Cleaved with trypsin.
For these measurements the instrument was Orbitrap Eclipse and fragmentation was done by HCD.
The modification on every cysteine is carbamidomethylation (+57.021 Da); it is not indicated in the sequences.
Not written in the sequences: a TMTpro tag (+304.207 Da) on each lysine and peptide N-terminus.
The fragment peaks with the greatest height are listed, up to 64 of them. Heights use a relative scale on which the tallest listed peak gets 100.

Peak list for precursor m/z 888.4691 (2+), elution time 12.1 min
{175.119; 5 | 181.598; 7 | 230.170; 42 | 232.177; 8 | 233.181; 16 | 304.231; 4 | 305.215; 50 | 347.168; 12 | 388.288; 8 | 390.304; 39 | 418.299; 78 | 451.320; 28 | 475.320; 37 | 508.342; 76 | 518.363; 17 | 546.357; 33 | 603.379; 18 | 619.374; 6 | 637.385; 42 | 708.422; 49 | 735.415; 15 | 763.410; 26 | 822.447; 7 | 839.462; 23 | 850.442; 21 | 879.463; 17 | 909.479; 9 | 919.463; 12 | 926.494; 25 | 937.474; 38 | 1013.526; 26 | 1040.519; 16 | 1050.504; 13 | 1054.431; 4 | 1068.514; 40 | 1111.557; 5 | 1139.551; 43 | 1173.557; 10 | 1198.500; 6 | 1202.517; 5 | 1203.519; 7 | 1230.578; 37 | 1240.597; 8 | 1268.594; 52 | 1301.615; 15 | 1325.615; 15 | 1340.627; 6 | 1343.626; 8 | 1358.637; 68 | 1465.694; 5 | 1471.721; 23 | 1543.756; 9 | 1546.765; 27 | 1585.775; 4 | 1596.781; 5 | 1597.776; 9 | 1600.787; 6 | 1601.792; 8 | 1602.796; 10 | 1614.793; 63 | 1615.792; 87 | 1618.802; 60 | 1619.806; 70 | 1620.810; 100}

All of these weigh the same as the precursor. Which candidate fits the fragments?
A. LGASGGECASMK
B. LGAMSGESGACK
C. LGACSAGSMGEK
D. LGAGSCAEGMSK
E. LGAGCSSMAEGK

Option E, LGAGCSSMAEGK. Matched b and y fragment ions: 8 for A, 8 for B, 10 for C, 13 for D and 22 for E.

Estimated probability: 0.99
Fragment assignments:
mz,ion
451.320,y1
508.342,y2
637.385,y3
708.422,y4
839.462,y5
926.494,y6
1013.526,y7
1173.557,y8
1230.578,y9
1301.615,y10
1358.637,y11
418.299,b1
475.320,b2
546.357,b3
603.379,b4
763.410,b5
850.442,b6
937.474,b7
1068.514,b8
1139.551,b9
1268.594,b10
1325.615,b11
619.374,y3-H2O
1340.627,y11-H2O
919.463,b7-H2O
1050.504,b8-H2O
390.304,a1
518.363,a3
735.415,a5
822.447,a6
909.479,a7
1040.519,a8
1111.557,a9
1240.597,a10
879.463,prec-H2O^2+
305.215,intact tag